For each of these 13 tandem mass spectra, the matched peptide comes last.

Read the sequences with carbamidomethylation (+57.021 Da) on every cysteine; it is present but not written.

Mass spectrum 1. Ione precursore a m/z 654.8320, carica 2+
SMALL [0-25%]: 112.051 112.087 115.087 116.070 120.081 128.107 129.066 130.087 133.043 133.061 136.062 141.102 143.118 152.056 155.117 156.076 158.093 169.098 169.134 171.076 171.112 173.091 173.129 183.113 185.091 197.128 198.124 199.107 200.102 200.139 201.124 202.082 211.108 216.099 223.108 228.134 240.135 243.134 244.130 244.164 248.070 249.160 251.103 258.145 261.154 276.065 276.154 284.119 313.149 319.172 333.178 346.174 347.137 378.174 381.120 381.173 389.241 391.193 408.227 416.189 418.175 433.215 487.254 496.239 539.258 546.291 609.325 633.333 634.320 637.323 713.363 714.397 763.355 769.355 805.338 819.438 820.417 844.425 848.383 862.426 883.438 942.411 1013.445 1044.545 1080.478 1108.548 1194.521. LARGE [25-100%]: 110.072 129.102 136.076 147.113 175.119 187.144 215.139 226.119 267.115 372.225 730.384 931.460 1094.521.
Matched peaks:
y1: 175.119
y3: 319.172
y4: 433.215
y6: 633.333
y7: 730.384
y8: 844.425
y9: 931.460
y10: 1094.521
b2: 215.139
b7: 763.355
y1-NH3: 158.093
y4-NH3: 416.189
y7-NH3: 713.363
b2-H2O: 197.128
a2: 187.144
internal SI-CO: 173.129
internal SI-H2O: 183.113
internal PS: 185.091
internal IN-CO: 200.139
internal SI: 201.124
internal SN: 202.082
internal YS-CO: 223.108
internal IN: 228.134
internal YS: 251.103
immonium R-NH3: 112.087
immonium Y: 136.076
Plausible peptides: {"TLYSNPSINGSR": "fairly confident", "TIYSNPSINGSR": "doubtful"}
These differ only by I and L, which have the same mass.

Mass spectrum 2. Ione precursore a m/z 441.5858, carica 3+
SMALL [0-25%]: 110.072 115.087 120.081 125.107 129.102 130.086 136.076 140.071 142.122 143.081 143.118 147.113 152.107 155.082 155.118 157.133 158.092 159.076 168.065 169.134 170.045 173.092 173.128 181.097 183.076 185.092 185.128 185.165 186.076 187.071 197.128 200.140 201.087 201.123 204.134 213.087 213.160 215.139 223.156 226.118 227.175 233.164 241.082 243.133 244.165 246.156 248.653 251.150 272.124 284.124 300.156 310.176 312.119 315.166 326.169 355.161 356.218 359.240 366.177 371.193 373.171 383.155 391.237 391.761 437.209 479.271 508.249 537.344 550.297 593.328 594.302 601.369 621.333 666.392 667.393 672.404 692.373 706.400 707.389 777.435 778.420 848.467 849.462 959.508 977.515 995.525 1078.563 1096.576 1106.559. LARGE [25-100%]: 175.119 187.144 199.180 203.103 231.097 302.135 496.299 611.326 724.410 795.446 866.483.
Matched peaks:
y1: 175.119
y2: 246.156
y3: 359.240
y4: 496.299
y4(2+): 248.653
y5: 611.326
y6: 724.410
y7: 795.446
y8: 866.483
y9: 995.525
y10: 1096.576
b2: 227.175
y1-NH3: 158.092
y4-NH3: 479.271
y5-NH3: 594.302
y6-H2O: 706.400
y6-NH3: 707.389
y7-H2O: 777.435
y7-NH3: 778.420
y8-H2O: 848.467
y8-NH3: 849.462
y9-H2O: 977.515
y10-H2O: 1078.563
a2: 199.180
internal AA-CO: 115.087
internal AA: 143.081
internal AL-CO: 157.133
internal EA-CO: 173.092
internal EA-H2O: 183.076
internal AL: 185.128
internal LT-CO: 187.144
internal LT-H2O: 197.128
internal EA: 201.087
internal TE-CO: 203.103
internal TE-H2O: 213.087
internal LT: 215.139
internal HL-CO: 223.156
internal TE: 231.097
internal HL: 251.150
internal EAA: 272.124
internal TEA-H2O: 284.124
internal ALD: 300.156
internal TEA: 302.135
internal LDH: 366.177
internal AALD: 371.193
internal TEAA: 373.171
immonium H: 110.072
Plausible peptides: {"LLTEAALDHLAR": "confident"}

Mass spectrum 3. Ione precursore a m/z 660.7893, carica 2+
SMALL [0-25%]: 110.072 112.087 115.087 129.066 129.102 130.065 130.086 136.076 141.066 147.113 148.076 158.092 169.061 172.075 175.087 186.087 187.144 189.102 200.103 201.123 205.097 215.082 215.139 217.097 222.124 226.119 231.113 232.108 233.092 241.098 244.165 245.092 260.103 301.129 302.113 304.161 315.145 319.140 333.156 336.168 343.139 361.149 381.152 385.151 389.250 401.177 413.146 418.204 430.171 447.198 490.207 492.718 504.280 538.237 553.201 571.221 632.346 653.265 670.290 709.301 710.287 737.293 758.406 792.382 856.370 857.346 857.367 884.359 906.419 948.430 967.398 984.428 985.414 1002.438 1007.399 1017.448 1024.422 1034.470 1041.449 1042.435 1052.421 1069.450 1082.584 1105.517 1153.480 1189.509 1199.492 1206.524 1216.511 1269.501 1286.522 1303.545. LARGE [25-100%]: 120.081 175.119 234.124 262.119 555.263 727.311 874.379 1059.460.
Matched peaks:
y1: 175.119
y2: 304.161
y3: 418.204
y4: 555.263
y5: 670.290
y6: 727.311
y7: 874.379
y8: 1002.438
y9: 1059.460
y10: 1206.524
b2: 262.119
b3: 319.140
b4: 447.198
y1-NH3: 158.092
y3-NH3: 401.177
y4-NH3: 538.237
y5-NH3: 653.265
y6-H2O: 709.301
y6-NH3: 710.287
y7-H2O: 856.370
y7-NH3: 857.346
y8-H2O: 984.428
y8-NH3: 985.414
y8-H2O(2+): 492.718
y9-H2O: 1041.449
y9-NH3: 1042.435
y10-NH3: 1189.509
b2-NH3: 245.092
b3-H2O: 301.129
b3-NH3: 302.113
b4-NH3: 430.171
a2: 234.124
internal GQ: 186.087
internal FG: 205.097
internal FGQ: 333.156
internal HNE: 381.152
immonium H: 110.072
immonium R-NH3: 112.087
immonium F: 120.081
Plausible peptides: {"NFGQFGDHNER": "confident"}

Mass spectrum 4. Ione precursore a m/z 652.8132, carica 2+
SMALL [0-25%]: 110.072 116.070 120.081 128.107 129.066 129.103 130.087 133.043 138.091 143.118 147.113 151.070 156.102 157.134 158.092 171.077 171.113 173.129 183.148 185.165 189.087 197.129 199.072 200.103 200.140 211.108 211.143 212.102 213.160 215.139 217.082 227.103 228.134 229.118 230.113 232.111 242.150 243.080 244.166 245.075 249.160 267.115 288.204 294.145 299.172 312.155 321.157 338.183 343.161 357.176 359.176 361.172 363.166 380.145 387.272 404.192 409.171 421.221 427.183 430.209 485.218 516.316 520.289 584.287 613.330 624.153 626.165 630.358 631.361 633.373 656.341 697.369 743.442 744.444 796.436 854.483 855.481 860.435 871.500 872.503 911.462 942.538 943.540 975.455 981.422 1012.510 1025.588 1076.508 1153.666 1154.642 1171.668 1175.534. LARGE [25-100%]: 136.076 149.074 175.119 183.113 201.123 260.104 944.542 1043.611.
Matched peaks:
y1: 175.119
y2: 338.183
y3: 485.218
y4: 584.287
y5: 697.369
y6: 860.435
y7: 975.455
y8: 1076.508
b2: 229.118
y1-NH3: 158.092
y2-NH3: 321.157
y3-CH4SO: 421.221
y4-CH4SO: 520.289
y5-CH4SO: 633.373
y6-CH4SO: 796.436
y7-CH4SO: 911.462
y8-CH4SO: 1012.510
b2-H2O: 211.108
b3-H2O: 312.155
b4-H2O: 427.183
a2: 201.123
internal TDY: 380.145
immonium Y: 136.076
Plausible peptides: {"EVTDYIVM[+15.9949]YR": "confident"}

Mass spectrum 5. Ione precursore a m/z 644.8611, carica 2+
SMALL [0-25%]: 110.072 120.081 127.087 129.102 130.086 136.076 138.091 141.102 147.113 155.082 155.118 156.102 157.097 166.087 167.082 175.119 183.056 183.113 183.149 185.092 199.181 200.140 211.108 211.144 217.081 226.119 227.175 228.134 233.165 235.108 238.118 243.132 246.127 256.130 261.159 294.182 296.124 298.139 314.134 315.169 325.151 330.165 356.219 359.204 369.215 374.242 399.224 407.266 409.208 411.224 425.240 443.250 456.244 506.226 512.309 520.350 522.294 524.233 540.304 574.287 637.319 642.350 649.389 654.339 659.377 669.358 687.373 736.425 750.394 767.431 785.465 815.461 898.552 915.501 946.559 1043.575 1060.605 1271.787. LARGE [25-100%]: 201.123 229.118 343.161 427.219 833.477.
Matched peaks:
y1: 147.113
y2: 294.182
y3: 407.266
y4: 520.350
y5: 649.389
y6: 736.425
y7: 833.477
y8: 946.559
y9: 1060.605
b2: 229.118
b3: 343.161
b4: 456.244
y1-H2O: 129.102
y1-NH3: 130.086
y7-H2O: 815.461
y9-NH3: 1043.575
y9-NH3(2+): 522.294
b2-H2O: 211.108
b3-H2O: 325.151
a2: 201.123
a3: 315.169
internal PS-CO: 157.097
internal PS-H2O: 167.082
internal LP-CO: 183.149
internal PS: 185.092
internal LI-CO: 199.181
internal LN-CO: 200.140
internal LP: 211.144
internal SE: 217.081
internal LI: 227.175
internal LN: 228.134
internal IF-CO: 233.165
internal EL: 243.132
internal IF: 261.159
internal PSE-H2O: 296.124
internal PSE: 314.134
internal SEL: 330.165
internal ELI: 356.219
internal LIF: 374.242
internal LPSE: 427.219
internal SELI: 443.250
internal PSELI: 540.304
internal PSELIF: 687.373
immonium F: 120.081
Plausible peptides: {"DLNLPSELIFK": "confident"}

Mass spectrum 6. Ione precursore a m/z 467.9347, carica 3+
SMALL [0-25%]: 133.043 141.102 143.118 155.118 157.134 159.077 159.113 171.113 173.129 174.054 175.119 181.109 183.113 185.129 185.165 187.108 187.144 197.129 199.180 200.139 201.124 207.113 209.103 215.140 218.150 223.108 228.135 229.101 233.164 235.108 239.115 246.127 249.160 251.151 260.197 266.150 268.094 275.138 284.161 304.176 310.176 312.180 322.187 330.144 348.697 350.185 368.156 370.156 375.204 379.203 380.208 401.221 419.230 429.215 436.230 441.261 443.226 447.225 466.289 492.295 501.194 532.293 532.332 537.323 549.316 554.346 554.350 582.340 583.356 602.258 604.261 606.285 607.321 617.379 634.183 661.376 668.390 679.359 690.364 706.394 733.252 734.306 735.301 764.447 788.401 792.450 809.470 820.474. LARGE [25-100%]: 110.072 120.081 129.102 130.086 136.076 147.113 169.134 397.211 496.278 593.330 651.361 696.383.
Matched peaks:
y1: 147.113
y2: 310.176
y3: 397.211
y4: 496.278
y5: 593.330
b5: 582.340
b6: 696.383
b6(2+): 348.697
b7: 809.470
y1-H2O: 129.102
y1-NH3: 130.086
b3-H2O: 380.208
b6-NH3: 679.359
a2: 233.164
a5: 554.346
a6: 668.390
internal AL-CO: 157.134
internal VS-CO: 159.113
internal PV-CO: 169.134
internal HA-CO: 181.109
internal AL: 185.129
internal VS: 187.108
internal PV: 197.129
internal LN-CO: 200.139
internal HA: 209.103
internal LN: 228.135
internal LH: 251.151
internal PVS-H2O: 266.150
internal PVS: 284.161
internal LHA: 322.187
internal HALN: 436.230
internal PVSY: 447.225
immonium H: 110.072
immonium F: 120.081
immonium Y: 136.076
Plausible peptides: {"FLHALNLPVSYK": "confident"}

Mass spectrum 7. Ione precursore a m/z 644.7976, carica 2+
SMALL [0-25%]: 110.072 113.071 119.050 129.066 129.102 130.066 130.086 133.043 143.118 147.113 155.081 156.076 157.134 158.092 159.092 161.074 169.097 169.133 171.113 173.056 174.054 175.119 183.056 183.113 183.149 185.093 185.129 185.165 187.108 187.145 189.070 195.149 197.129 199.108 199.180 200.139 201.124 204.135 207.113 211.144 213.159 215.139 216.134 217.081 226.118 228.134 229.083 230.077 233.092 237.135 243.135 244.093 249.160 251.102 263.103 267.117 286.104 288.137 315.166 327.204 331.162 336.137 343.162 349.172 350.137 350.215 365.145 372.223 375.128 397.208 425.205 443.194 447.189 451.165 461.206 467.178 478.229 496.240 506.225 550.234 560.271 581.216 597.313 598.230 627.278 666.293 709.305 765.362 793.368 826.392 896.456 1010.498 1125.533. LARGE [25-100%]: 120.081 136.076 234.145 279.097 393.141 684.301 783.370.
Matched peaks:
y1: 147.113
y2: 234.145
y3: 349.172
y4: 496.240
y5: 627.278
y6: 684.301
y7: 783.370
y8: 896.456
y9: 1010.498
y10: 1125.533
b2: 279.097
b3: 393.141
b4: 506.225
y1-H2O: 129.102
y1-NH3: 130.086
y2-H2O: 216.134
y3-H2O: 331.162
y4-H2O: 478.229
y6-H2O: 666.293
y7-H2O: 765.362
b3-H2O: 375.128
a2: 251.102
a3: 365.145
internal GM-CO: 161.074
internal LV-CO: 185.165
internal GM: 189.070
internal NL-CO: 200.139
internal LV: 213.159
internal NL: 228.134
internal DN: 230.077
internal FD: 263.103
internal VGM: 288.137
internal NLV: 327.204
internal GMF: 336.137
internal DNL: 343.162
internal FDS: 350.137
internal GMFD: 451.165
immonium F: 120.081
immonium Y: 136.076
Plausible peptides: {"YDNLVGMFDSK": "confident"}

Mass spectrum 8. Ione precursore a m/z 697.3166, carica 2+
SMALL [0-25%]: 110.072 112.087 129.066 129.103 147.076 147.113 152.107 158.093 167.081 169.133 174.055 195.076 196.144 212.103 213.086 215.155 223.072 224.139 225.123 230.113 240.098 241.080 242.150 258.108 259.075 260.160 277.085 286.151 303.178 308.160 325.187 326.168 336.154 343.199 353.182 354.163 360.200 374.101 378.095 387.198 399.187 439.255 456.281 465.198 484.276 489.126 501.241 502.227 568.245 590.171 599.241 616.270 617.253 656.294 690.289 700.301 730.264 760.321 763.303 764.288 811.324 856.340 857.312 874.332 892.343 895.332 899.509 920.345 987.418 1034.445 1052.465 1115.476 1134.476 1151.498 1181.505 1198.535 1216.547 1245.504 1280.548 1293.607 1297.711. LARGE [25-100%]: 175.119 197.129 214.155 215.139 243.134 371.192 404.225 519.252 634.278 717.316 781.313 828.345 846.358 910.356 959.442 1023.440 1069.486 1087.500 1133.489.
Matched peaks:
y1: 175.119
y2: 303.178
y3: 404.225
y4: 519.252
y5: 634.278
y6: 781.313
y7: 910.356
y8: 1023.440
y9: 1151.498
y10: 1280.548
b2: 243.134
b3: 371.192
b4: 484.276
y1-NH3: 158.093
y2-NH3: 286.151
y3-NH3: 387.198
y4-H2O: 501.241
y4-NH3: 502.227
y5-H2O: 616.270
y5-NH3: 617.253
y6-CH4SO: 717.316
y6-H2O: 763.303
y6-NH3: 764.288
y7-CH4SO: 846.358
y7-H2O: 892.343
y8-CH4SO: 959.442
y9-CH4SO: 1087.500
y9-H2O: 1133.489
y9-NH3: 1134.476
y10-CH4SO: 1216.547
b2-H2O: 225.123
b3-H2O: 353.182
b3-NH3: 354.163
a2: 215.139
a3: 343.199
a4: 456.281
internal TQ-H2O: 212.103
internal QI-CO: 214.155
internal TQ: 230.113
internal EQ-H2O: 240.098
internal QI: 242.150
internal EQ: 258.108
internal EM[+15.9949]-H2O: 259.075
internal EM[+15.9949]: 277.085
internal M[+15.9949]DD: 378.095
immonium R-NH3: 112.087
Plausible peptides: {"LEQIEM[+15.9949]DDTQR": "confident"}

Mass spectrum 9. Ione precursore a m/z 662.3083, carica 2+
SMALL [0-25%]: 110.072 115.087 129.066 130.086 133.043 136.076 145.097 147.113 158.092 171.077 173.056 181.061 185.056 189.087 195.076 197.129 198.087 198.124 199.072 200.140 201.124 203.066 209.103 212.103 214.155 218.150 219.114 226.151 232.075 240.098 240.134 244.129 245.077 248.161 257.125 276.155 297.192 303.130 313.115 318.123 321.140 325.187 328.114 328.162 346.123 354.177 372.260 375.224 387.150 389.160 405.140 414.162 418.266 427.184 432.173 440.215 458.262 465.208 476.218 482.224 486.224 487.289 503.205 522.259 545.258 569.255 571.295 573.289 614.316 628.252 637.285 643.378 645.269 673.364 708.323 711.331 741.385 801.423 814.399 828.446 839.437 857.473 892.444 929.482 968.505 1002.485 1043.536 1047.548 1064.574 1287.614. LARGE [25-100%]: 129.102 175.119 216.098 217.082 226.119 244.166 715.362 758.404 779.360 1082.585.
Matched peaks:
y1: 147.113
y2: 276.155
y3: 375.224
y4: 522.259
y5: 637.285
y6: 708.323
y7: 779.360
y8: 892.444
b2: 217.082
b4: 432.173
b5: 545.258
y1-H2O: 129.102
y1-NH3: 130.086
y4-CH4SO: 458.262
y5-CH4SO: 573.289
y7-CH4SO: 715.362
y8-CH4SO: 828.446
y9-H2O: 1002.485
y10-CH4SO: 1043.536
b2-H2O: 199.072
b4-H2O: 414.162
a2: 189.087
Plausible peptides: {"TDSQIAADM[+15.9949]VEK": "confident"}

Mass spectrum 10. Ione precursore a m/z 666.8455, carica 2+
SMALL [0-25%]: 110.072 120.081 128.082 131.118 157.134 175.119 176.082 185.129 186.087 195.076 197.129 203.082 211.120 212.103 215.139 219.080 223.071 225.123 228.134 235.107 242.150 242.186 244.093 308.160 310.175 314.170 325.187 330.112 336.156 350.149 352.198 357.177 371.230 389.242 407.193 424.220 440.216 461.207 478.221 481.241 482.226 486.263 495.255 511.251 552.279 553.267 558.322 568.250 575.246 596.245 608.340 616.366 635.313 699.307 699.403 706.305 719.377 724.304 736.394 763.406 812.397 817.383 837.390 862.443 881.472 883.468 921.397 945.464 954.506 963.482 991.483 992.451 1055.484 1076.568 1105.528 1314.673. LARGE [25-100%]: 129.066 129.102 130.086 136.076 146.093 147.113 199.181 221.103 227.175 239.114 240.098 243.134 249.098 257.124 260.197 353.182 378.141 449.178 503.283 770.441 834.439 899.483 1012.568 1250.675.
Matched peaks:
y1: 147.113
y2: 260.197
y3: 389.242
y4: 503.283
y5: 616.366
y6: 763.406
y7: 834.439
y8: 963.482
y9: 1076.568
b2: 257.124
y1-H2O: 129.102
y1-NH3: 130.086
y2-H2O: 242.186
y3-H2O: 371.230
y6-CH4SO: 699.403
y7-CH4SO: 770.441
y8-CH4SO: 899.483
y8-H2O: 945.464
y9-CH4SO: 1012.568
b2-H2O: 239.114
b2-NH3: 240.098
b3-H2O: 352.198
b3-NH3: 353.182
b4-H2O: 481.241
b4-NH3: 482.226
b5-H2O: 552.279
b5-NH3: 553.267
b6-H2O: 699.307
b7-H2O: 812.397
b9-H2O: 1055.484
internal LEA: 314.170
internal LNE: 357.177
internal LEAM[+15.9949]: 461.207
Plausible peptides: {"QQLEAM[+15.9949]LNELK": "confident"}

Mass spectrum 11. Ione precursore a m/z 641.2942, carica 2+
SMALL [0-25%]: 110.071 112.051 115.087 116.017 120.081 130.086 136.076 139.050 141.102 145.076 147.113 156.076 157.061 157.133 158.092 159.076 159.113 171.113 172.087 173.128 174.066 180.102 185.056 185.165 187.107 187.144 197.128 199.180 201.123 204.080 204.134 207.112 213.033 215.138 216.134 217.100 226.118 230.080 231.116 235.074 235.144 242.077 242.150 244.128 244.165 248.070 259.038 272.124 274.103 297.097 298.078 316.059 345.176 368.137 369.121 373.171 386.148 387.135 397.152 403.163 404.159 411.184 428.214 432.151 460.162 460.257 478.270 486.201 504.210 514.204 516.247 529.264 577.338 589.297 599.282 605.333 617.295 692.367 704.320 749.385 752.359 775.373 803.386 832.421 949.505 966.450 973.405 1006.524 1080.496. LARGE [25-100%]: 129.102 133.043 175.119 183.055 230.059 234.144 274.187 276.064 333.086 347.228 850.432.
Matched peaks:
y1: 147.113
y2: 234.144
y3: 347.228
y4: 478.270
y5: 577.338
y6: 692.367
y7: 749.385
y8: 850.432
y9: 949.505
y10: 1006.524
b2: 276.064
b3: 333.086
b4: 432.151
y1-H2O: 129.102
y1-NH3: 130.086
y2-H2O: 216.134
y4-H2O: 460.257
y8-H2O: 832.421
a1: 133.043
a2: 248.070
a4: 404.159
internal DGV: 272.124
internal TGD: 274.103
internal DGVT: 373.171
internal GDVM: 403.163
Plausible peptides: {"CDGVTGDVMLSK": "confident"}

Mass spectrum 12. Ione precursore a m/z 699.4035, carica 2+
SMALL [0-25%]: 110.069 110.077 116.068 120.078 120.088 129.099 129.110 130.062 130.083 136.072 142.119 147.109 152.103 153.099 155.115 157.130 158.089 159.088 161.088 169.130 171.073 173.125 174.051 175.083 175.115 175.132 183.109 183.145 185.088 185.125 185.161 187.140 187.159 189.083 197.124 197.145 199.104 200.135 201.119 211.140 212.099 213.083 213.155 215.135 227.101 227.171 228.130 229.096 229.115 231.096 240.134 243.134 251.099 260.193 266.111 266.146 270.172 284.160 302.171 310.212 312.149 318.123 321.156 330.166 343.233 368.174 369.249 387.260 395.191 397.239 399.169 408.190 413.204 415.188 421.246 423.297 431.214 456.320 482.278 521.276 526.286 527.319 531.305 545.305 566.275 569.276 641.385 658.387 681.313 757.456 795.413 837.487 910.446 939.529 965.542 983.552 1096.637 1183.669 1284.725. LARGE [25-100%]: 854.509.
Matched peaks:
y4: 545.305
y5: 658.387
y6: 757.456
y7: 854.509
y8: 983.552
y9: 1096.637
y10: 1183.669
y11: 1284.725
b3: 302.171
y7-NH3: 837.487
y8-H2O: 965.542
b3-H2O: 284.160
b5-H2O: 526.286
internal EP: 227.101
internal LE: 243.134
internal PVL: 310.212
internal SLE: 330.166
internal PVLL: 423.297
internal TSLE: 431.214
Plausible peptides: {"LTSLEPVLLQER": "confident"}

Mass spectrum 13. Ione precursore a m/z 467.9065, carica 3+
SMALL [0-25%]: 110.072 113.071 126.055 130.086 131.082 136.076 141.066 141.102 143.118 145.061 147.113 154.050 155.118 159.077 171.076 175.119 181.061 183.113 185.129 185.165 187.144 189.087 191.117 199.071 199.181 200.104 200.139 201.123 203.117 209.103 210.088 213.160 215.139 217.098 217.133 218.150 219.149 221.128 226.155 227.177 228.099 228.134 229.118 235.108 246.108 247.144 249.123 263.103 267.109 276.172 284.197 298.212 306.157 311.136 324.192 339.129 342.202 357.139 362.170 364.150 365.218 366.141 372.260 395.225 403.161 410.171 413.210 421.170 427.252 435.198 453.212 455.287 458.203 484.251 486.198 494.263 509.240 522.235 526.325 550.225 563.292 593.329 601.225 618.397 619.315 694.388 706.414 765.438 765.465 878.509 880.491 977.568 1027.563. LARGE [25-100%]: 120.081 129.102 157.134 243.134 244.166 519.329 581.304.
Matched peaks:
y1: 147.113
y2: 244.166
y3: 372.260
y4: 519.329
y5: 618.397
y6: 765.465
y7: 880.491
y8: 1027.563
y1-H2O: 129.102
y1-NH3: 130.086
y2-H2O: 226.155
b2-H2O: 199.071
b4-H2O: 357.139
a2: 189.087
a3: 246.108
internal DFV: 362.170
internal TFD: 364.150
internal FDF: 410.171
internal GTFD: 421.170
internal FDFV: 509.240
immonium F: 120.081
Plausible peptides: {"ESGTFDFVFKPK": "confident"}

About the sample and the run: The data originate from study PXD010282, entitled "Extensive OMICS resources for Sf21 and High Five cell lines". Species in the dataset: Spodoptera frugiperda and Trichoplusia ni. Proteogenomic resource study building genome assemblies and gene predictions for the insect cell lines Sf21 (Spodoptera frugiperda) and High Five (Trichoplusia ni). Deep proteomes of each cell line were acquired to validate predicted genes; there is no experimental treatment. Enzyme: trypsin. Charge deconvolution was applied to those fragments whose charge was readable.